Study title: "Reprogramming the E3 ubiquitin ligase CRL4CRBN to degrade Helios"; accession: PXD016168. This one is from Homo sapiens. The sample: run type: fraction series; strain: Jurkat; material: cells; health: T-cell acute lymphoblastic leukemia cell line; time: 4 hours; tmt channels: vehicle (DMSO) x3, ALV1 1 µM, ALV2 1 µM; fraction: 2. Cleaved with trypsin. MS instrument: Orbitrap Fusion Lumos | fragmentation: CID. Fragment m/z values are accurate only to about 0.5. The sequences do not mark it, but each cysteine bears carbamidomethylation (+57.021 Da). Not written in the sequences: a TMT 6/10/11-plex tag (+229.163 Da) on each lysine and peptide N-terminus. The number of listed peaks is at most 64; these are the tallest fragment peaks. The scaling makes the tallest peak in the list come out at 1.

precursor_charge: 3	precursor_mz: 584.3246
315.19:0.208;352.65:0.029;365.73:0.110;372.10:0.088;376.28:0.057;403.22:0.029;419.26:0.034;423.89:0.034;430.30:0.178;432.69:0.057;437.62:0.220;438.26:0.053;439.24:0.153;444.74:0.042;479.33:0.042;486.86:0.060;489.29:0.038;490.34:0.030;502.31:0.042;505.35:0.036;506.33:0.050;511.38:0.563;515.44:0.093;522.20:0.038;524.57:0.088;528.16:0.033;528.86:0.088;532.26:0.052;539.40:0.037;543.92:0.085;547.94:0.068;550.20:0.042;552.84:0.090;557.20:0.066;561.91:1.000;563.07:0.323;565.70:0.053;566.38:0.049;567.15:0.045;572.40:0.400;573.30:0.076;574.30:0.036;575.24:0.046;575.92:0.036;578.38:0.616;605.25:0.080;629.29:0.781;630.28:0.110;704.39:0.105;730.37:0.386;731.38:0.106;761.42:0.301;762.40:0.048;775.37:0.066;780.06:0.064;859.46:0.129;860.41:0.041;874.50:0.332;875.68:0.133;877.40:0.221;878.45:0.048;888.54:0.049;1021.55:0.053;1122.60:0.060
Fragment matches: y3 403.22, y4 532.26, y5 629.29, y6 730.37, y6 2+ 365.73, y7 877.40, y7 2+ 439.24, y9 2+ 524.57, b2 506.33, b4 704.39, b5 761.42, b6 874.50, b6 2+ 437.62, b7 1021.55, b7 2+ 511.38, b8 1122.60, b8 2+ 561.91, y7-H2O 859.46, y7-H2O 2+ 430.30, y9-H2O 2+ 515.44, b7-H2O 2+ 502.31, b8-H2O 2+ 552.84, a1 or y5 2+ 315.19, prec-H2O 3+ 578.38, y5 iso1 630.28, b5 iso1 762.40, b6 iso1 875.68, y7 iso1 878.45
Likeliest peptide: IYPTGLFTPELDR
Confidence: firm
Runners-up: -
Chemical formula: C79[13C]4H128N17[15N]O23
Precursor error: +0.9 ppm
Backbone bonds with an ion: 8 of 12
Protein match: Cytochrome b5 reductase 4 (CYB5R4, Q7L1T6)
Position in protein: 354-366
Organism: Homo sapiens
Measured neutral mass: 1749.952 Da
Residues the ladder does not order: I1-Y2, P3-T4, L11-R13